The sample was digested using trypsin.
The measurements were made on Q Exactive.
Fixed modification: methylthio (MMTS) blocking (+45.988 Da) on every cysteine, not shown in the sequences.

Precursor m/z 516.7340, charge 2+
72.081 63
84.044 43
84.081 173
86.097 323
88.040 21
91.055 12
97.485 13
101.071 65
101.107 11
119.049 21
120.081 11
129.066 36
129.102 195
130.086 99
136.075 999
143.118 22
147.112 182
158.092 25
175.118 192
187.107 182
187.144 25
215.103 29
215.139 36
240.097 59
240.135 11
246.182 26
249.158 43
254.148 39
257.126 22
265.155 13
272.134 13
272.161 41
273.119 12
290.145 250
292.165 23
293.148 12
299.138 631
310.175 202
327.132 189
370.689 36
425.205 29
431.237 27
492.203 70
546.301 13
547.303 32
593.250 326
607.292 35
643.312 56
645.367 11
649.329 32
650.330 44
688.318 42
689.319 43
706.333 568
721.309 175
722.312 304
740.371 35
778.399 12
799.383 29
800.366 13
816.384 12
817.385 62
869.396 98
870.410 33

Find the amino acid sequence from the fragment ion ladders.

Neutral precursor mass: 1031.453 Da, from m/z 516.7340 at charge 2+.

Starting from water plus a proton (19.018), the y series reads from the C-terminus:
y1 175.118: +156.100 = R
y2 290.145: +115.027 = D
y4 492.203: +202.058 = possibly A + M, or D + S (order not shown)
y5 593.250: +101.047 = T
y6 706.333: +113.083 = L/I
y7 869.396: +163.063 = Y
MH+ - last y ion: 163.06 = Y

Together the steps give YYLT(202.058 Da)DR, with each open stretch written as its mass. Read L as L or I.

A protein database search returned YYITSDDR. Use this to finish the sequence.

202.058 = SD (calculated 202.059)
The peptide's calculated mass is 1031.456 Da.

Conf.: 99%
Fragment annotation:
y1 +R: 175.118
y2 +D: 290.145
y4 +SD: 492.203
y5 +T: 593.250
y6 +I: 706.333
y7 +Y: 869.396
b2 +YY: 327.132
y1-NH3: 158.092
y2-H2O: 272.134
y2-NH3: 273.119
y6-H2O: 688.318
a2: 299.138
internal-IT-CO: 187.144
internal-IT: 215.139
L/I immonium: 86.097
D immonium: 88.040
Y immonium: 136.075